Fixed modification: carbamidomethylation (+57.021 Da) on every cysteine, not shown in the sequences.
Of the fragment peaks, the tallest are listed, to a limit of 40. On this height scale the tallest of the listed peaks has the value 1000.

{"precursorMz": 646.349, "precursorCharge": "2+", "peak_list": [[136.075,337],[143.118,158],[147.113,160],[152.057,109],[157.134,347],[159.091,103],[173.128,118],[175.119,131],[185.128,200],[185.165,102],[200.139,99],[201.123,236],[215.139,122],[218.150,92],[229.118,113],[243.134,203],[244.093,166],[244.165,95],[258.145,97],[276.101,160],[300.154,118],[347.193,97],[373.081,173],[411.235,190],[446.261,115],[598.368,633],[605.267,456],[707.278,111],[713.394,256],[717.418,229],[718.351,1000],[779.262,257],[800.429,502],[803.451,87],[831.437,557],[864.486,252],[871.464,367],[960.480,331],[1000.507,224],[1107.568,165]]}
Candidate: ALDQFATVVEAK
Match confidence: 0.99
Mods: none; Chemical formula: C58H94N14O19; Theoretical neutral mass: 1290.6820 Da; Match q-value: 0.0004; Protein: Very long-chain specific acyl-CoA dehydrogenase, mitochondrial (Acadvl, P50544); Taxon: Mus musculus; Termini: one end was not made by the enzyme
Fragment matches:
147.113,y1
157.134,a2
185.128,b2
200.139,y2-H2O
201.123,y2-NH3
218.150,y2
300.154,b3
347.193,y3
446.261,y4
717.418,y7
864.486,y8
1107.568,y10

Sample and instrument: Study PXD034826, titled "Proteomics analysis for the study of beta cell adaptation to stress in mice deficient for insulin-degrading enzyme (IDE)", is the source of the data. This sample is of Mus musculus origin. Recorded for this sample: strain: NOD; material: pancreatic islets. The proteins were cleaved with trypsin. Acquisition was done on timsTOF. The peak lists were processed by MaxQuant, which moves fragments of known charge to their 1+ m/z.